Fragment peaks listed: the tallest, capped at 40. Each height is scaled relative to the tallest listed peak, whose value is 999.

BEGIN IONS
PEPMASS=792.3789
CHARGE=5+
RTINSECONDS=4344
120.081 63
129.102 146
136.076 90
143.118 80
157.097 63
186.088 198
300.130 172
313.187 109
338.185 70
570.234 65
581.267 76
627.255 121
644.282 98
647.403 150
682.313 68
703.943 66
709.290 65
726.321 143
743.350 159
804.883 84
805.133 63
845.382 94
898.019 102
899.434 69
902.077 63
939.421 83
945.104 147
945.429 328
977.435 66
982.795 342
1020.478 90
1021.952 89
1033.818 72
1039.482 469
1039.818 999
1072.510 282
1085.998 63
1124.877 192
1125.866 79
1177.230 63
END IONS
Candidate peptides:
  ANNMGVGVVGIIEC[Carbamidomethyl]NFLKPTHN[Deamidated]KQDFDYTNEYRL - doubtful
  ANNMGVGVVGIIEC[Carbamidomethyl]N[Deamidated]FLKPTHNKQDFDYTNEYRL - doubtful
  ANNMGVGVVGIIEC[Carbamidomethyl]NFLKPTHNKQDFDYTN[Deamidated]EYRL - doubtful
  ANNMGVGVVGIIEC[Carbamidomethyl]NFLKPTHNKQ[Deamidated]DFDYTNEYRL - doubtful
The doubt is over which residue is modified.
Measured neutral mass: 3956.858 Da
Ion assignments for the first candidate:
m/z 120.081: immonium F
m/z 129.102: GV-CO internal
m/z 136.076: immonium Y
m/z 157.097: GV internal
m/z 186.088: b2
m/z 300.130: b3
m/z 313.187: GVGV internal
m/z 570.234: b6-NH3
m/z 627.255: b7-NH3
m/z 644.282: b7
m/z 726.321: b8-NH3
m/z 743.350: b8
m/z 845.382: y13-NH3++
m/z 899.434: b10
m/z 902.077: y21+++
m/z 945.104: y22+++
m/z 982.795: y23+++
m/z 1020.478: y24+++
m/z 1039.482: y25+++
m/z 1039.818: y25+++ isotope
m/z 1072.510: y26+++

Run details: Material from Homo sapiens was analysed. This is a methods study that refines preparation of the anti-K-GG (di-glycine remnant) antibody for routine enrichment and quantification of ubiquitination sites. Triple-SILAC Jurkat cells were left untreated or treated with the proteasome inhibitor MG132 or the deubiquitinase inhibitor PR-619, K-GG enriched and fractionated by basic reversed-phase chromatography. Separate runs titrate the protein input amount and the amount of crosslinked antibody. Recorded for this sample: strain: Jurkat; extract: K-GG peptide immunoprecipitation; method: SILAC triple labelling (light/medium/heavy), basic reversed-phase fractionation; fraction: basic reversed-phase fraction 7. Fragmentation by HCD.